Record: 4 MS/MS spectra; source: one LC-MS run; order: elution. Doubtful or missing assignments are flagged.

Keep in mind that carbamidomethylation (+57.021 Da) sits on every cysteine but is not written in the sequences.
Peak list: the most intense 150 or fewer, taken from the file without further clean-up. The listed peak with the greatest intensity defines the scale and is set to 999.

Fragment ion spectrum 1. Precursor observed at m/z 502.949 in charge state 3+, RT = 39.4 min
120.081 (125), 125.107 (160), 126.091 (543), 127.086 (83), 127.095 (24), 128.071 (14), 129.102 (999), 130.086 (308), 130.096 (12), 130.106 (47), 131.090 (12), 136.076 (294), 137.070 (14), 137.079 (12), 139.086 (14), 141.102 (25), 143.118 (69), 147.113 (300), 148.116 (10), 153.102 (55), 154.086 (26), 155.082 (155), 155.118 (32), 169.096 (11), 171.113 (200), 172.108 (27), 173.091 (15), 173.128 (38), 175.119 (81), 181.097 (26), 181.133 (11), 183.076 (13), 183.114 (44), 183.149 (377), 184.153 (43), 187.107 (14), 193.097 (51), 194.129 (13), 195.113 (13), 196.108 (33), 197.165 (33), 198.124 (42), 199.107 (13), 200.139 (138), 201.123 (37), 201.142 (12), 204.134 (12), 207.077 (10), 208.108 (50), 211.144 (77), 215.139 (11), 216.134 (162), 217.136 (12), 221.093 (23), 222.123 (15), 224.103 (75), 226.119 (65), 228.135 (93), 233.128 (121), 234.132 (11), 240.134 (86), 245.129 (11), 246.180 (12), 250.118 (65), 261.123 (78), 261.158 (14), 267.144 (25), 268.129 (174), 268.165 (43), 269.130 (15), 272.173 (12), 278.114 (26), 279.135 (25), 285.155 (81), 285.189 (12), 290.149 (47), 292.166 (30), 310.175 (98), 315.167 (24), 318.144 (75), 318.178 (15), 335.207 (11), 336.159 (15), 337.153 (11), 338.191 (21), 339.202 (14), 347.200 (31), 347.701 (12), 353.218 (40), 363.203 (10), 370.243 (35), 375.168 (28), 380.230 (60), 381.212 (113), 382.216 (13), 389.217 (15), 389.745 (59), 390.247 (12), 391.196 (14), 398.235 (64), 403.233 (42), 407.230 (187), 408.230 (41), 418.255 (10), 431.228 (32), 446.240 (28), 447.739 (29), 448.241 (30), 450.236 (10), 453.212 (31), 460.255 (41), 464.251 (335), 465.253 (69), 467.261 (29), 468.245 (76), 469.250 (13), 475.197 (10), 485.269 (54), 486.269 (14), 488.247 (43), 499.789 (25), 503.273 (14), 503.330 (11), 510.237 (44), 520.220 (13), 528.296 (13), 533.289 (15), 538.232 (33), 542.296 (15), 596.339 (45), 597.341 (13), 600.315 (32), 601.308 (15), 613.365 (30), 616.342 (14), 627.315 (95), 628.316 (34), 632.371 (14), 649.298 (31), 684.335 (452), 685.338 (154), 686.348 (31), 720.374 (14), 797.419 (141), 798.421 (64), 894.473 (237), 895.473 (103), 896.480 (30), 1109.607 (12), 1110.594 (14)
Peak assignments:
y(1)	147.113
y(2)	310.175
y(3)	407.230
y(4)	464.251
y(5)	627.315
y(6)	684.335
y(7)	797.419
y(8)	894.473
y(8)++	447.739
y(10)	1109.607
y(11)+++	408.230
b(1)	171.113
b(2)	285.155
b(3)	398.235
b(4)	485.269
b(5)	613.365
y(1)-H2O	129.102
y(1)-NH3	130.086
y(2)-H2O	292.166
y(3)-H2O	389.217
y(4)-H2O	446.240
b(2)-H2O	267.144
b(2)-NH3	268.129
b(3)-H2O	380.230
b(3)-NH3	381.212
b(4)-H2O	467.261
b(4)-NH3	468.245
b(5)-NH3	596.339
b(6)-NH3++	347.200
b(10)-NH3++	542.296
a(1)	143.118
a(3)	370.243
int(GP-CO)	127.086
int(GP)	155.082
int(IS-CO)	173.128
int(IS-H2O)	183.114
int(PI-CO)	183.149
int(GY-CO)	193.097
int(SK-H2O)	198.124
int(NI-CO)	200.139
int(IS)	201.123
int(PI)	211.144
int(SK)	216.134
int(GY)	221.093
int(NI)	228.135
int(PY-CO)	233.128
int(PY)	261.123
int(PIG)	268.165
int(GYG)	278.114
int(NIS)	315.167
int(YGP)	318.144
int(GYGP)	375.168
int(IGYG)	391.196
int(PIGY)	431.228
int(PIGYG)	488.247
imm Y	136.076
y(1)-H2O isotope	130.106
y(1)-NH3 isotope	131.090
imm Y isotope	137.079
y(1) isotope	148.116
int(PI-CO) isotope	184.153
int(NI-CO) isotope	201.142
int(SK) isotope	217.136
int(PY-CO) isotope	234.132
b(2)-NH3 isotope	269.130
b(6)-NH3++ isotope	347.701
b(3)-NH3 isotope	382.216
y(8)++ isotope	448.241
y(4) isotope	465.253
b(4)-NH3 isotope	469.250
b(4) isotope	486.269
b(5)-NH3 isotope	597.341
y(5) isotope	628.316
y(6) isotope	685.338
y(7) isotope	798.421
y(8) isotope	895.473
y(8) 2nd isotope	896.480
Candidates, best first:
1) [Acetyl]-KNISKPIGYGPYK	probable
Taxon: Treponema denticola
Precursor neutral mass: 1505.825 Da

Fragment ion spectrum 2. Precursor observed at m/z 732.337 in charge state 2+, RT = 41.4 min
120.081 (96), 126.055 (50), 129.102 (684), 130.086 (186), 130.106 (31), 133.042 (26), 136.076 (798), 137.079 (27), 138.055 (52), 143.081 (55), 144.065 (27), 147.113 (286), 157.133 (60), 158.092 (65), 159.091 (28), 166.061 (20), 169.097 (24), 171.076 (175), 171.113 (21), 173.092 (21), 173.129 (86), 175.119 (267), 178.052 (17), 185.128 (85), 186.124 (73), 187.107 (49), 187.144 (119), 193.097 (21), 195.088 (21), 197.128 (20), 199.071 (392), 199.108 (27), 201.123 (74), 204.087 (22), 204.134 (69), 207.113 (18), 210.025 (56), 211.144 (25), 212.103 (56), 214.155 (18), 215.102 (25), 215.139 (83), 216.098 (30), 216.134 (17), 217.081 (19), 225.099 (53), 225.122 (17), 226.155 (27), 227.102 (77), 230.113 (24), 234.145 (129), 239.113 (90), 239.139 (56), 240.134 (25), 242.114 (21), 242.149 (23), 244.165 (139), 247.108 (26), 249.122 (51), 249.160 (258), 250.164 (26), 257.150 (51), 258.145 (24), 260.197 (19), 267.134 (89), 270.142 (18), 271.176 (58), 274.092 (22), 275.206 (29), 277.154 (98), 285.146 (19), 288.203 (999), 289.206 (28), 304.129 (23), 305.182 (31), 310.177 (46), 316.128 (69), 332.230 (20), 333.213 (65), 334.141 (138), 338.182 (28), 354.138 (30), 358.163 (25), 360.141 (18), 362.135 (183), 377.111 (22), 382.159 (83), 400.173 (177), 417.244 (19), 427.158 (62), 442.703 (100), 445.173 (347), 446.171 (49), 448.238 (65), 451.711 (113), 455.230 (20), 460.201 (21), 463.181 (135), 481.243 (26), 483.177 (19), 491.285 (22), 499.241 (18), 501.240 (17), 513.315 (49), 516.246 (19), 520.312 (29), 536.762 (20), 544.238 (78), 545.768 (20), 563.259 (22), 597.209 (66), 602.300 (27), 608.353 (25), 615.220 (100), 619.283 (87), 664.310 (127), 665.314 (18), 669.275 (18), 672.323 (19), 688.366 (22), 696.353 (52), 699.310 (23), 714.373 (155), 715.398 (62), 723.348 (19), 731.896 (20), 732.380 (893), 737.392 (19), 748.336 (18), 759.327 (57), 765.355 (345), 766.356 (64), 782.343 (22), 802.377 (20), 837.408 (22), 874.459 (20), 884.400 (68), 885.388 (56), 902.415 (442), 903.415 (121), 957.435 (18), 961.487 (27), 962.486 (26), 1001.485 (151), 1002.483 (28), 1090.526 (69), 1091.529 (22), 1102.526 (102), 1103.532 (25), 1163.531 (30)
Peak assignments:
y(1)	175.119
y(2)	288.203
y(4)	563.259
y(5)	664.310
y(6)	765.355
y(7)	902.415
y(7)++	451.711
y(8)	1001.485
y(9)	1102.526
b(2)	199.071
b(3)	362.135
b(4)	463.181
b(6)	699.310
y(1)-NH3	158.092
y(2)-NH3	271.176
y(6)-NH3	748.336
y(7)-H2O	884.400
y(7)-NH3	885.388
y(7)-H2O++	442.703
b(4)-H2O	445.173
b(5)-H2O	544.238
b(7)-H2O	782.343
a(2)	171.076
a(3)	334.141
int(TV-CO)	173.129
int(TV)	201.123
int(HT)	239.113
int(TVH)	338.182
int(TCD)	377.111
imm C(cam)	133.042
imm Y	136.076
imm Y isotope	137.079
y(2) isotope	289.206
y(5) isotope	665.314
y(6) isotope	766.356
y(7) isotope	903.415
y(8) isotope	1002.483
y(9) isotope	1103.532
Candidates, best first:
1) [Delta:H(2)C(2)]-DGYTVHTTCDLR	probable
Taxon: Treponema denticola
Precursor neutral mass: 1462.659 Da

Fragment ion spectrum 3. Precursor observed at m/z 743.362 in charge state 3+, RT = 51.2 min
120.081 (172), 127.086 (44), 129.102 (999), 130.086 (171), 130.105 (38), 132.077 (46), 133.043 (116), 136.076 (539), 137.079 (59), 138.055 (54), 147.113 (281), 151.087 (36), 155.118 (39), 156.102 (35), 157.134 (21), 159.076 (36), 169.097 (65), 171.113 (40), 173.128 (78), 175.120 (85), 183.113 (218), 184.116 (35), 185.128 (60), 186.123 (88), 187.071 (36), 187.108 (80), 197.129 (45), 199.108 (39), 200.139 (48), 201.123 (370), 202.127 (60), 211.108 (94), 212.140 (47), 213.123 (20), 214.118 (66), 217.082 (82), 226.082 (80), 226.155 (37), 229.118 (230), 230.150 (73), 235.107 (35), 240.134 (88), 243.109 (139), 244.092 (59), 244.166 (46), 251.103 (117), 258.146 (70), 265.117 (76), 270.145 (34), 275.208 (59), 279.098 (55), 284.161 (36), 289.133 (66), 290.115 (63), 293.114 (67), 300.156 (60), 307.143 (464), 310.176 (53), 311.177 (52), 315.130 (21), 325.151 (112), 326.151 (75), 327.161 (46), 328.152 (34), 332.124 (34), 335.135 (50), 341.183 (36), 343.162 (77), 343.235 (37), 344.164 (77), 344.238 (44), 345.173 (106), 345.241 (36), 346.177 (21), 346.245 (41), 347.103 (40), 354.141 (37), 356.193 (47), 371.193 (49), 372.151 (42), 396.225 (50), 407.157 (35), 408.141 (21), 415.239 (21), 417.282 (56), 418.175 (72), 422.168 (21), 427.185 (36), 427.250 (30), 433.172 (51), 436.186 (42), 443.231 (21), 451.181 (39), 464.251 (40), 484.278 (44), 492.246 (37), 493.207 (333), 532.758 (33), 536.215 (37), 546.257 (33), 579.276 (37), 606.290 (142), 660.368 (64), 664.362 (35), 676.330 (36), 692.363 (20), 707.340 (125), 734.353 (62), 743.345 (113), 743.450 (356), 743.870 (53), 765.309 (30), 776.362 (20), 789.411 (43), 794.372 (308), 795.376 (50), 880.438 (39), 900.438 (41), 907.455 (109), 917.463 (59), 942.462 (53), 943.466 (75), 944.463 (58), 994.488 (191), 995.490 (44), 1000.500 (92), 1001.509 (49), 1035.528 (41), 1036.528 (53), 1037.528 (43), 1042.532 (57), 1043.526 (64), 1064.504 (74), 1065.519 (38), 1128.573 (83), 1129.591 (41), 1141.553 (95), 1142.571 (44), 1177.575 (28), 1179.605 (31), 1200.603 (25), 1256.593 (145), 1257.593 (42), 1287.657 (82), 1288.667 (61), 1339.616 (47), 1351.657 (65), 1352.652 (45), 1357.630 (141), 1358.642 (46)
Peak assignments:
y(1)	147.113
y(2)	275.208
y(3)	346.245
y(4)	417.282
y(6)	660.368
y(7)	789.411
y(8)	917.463
y(9)	1064.504
y(9)++	532.758
y(12)	1351.657
y(12)++	676.330
b(2)	229.118
y(1)-H2O	129.102
y(1)-NH3	130.086
y(8)-NH3	900.438
y(9)-CH4SO	1000.500
y(12)-CH4SO	1287.657
b(2)-H2O	211.108
a(2)	201.123
int(NEA)	315.130
int(ENQ-H2O)	354.141
int(NQI)	356.193
int(ENQ)	372.151
int(YEN)	407.157
int(DYE)	408.141
imm Y	136.076
y(1)-H2O isotope	130.105
imm Y isotope	137.079
a(2) isotope	202.127
y(9)-CH4SO isotope	1001.509
y(12)-CH4SO isotope	1288.667
y(12) isotope	1352.652
Candidates, best first:
1) IDYENQISSIM[Oxidation]QENEAAKK isolated at M+1	probable
Taxon: Treponema denticola
Precursor neutral mass: 2227.064 Da (M+1 peak)

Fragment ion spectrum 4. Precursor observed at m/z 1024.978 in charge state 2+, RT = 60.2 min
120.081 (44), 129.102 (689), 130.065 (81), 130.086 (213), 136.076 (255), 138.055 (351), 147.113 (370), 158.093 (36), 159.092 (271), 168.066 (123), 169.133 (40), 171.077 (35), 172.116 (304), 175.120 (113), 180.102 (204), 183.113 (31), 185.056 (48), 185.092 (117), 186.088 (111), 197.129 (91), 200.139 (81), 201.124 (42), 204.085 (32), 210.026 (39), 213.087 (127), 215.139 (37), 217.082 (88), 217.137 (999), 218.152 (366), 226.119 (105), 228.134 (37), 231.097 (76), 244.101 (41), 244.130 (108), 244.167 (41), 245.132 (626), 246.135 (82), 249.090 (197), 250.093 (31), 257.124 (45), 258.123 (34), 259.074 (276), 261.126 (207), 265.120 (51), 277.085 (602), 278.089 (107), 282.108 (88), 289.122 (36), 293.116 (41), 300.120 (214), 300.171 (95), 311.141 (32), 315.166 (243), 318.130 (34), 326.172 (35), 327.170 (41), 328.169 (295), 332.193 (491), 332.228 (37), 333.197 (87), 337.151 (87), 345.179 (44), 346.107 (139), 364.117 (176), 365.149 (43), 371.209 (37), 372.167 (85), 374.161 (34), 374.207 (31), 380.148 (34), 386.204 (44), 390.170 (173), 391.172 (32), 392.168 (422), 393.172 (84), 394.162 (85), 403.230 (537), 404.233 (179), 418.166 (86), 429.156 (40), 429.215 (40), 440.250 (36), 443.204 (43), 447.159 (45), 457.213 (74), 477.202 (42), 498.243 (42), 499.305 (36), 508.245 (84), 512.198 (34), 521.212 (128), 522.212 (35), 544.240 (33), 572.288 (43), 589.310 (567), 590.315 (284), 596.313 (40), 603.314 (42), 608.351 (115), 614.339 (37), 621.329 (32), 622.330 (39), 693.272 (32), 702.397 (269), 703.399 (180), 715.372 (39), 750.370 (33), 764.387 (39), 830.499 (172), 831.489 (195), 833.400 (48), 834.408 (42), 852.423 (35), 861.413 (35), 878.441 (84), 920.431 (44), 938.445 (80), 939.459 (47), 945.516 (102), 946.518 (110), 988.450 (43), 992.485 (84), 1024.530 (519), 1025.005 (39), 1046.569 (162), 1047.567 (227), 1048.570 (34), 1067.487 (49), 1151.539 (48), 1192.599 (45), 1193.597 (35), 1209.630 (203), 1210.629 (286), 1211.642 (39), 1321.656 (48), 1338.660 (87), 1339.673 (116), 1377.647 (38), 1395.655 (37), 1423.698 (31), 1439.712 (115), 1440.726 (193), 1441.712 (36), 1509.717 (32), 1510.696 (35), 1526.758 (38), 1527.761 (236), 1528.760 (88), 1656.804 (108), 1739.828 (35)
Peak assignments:
y(1)	147.113
y(2)	218.152
y(3)	332.193
y(4)	403.230
y(5)	589.310
y(6)	702.397
y(7)	830.499
y(8)	945.516
y(9)	1046.569
y(10)	1209.630
y(11)	1338.660
y(12)	1439.712
y(13)	1526.758
b(2)	245.132
b(3)	392.168
b(4)	521.212
y(1)-H2O	129.102
y(1)-NH3	130.086
y(2)-H2O	200.139
y(2)-NH3	201.124
y(3)-NH3	315.166
y(4)-NH3	386.204
y(5)-NH3	572.288
y(10)-NH3	1192.599
y(10)-H2O++	596.313
y(11)-NH3	1321.656
y(13)-NH3	1509.717
b(3)-CH4SO	328.169
b(3)-H2O	374.161
b(4)-CH4SO	457.213
b(5)-CH4SO	544.240
a(2)	217.137
int(AN-CO)	158.093
int(AN)	186.088
int(TE-H2O)	213.087
int(ES)	217.082
int(TE)	231.097
int(DK)	244.130
int(M[Oxidation]E-CO)	249.090
int(ANA)	257.124
int(WA)	258.123
int(M[Oxidation]E-H2O)	259.074
int(LM[Oxidation])	261.126
int(YT)	265.120
int(M[Oxidation]E)	277.085
int(EY)	293.116
int(EST-H2O)	300.120
int(LW)	300.171
int(EST)	318.130
int(TDK-H2O)	327.170
int(TDK)	345.179
int(M[Oxidation]ES-H2O)	346.107
int(M[Oxidation]ES)	364.117
int(LWA)	371.209
int(WAN)	372.167
int(YTD)	380.148
int(LM[Oxidation]E)	390.170
int(TEY)	394.162
int(WANA)	443.204
int(LM[Oxidation]ES)	477.202
int(KLWA)	499.305
int(YTDK)	508.245
imm Y	136.076
imm W	159.092
b(2) isotope	246.135
int(M[Oxidation]E-CO) isotope	250.093
int(M[Oxidation]E) isotope	278.089
y(3) isotope	333.197
int(LM[Oxidation]E) isotope	391.172
b(3) isotope	393.172
y(4) isotope	404.233
b(4) isotope	522.212
y(5) isotope	590.315
y(6) isotope	703.399
y(8) isotope	946.518
y(9) isotope	1047.567
y(9) 2nd isotope	1048.570
y(10)-NH3 isotope	1193.597
y(10) isotope	1210.629
y(10) 2nd isotope	1211.642
y(11) isotope	1339.673
y(12) isotope	1440.726
y(13) isotope	1527.761
y(13) 2nd isotope	1528.760
Candidates, best first:
1) MLM[Oxidation]ESTEYTDKLWANAK isolated at M+2	possible
2) M[Oxidation]LMESTEYTDKLWANAK isolated at M+2	unlikely
Too few site-determining ions to place the modification firmly.
Taxon: Treponema denticola
Precursor neutral mass: 2047.941 Da (M+2 peak)

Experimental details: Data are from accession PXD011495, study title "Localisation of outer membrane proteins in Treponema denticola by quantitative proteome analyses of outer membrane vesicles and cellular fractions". This sample is of Treponema denticola ATCC 35405 origin. Sample details: strain: ATCC 35405. The proteins had been digested by trypsin. Acquisition was done on Q Exactive.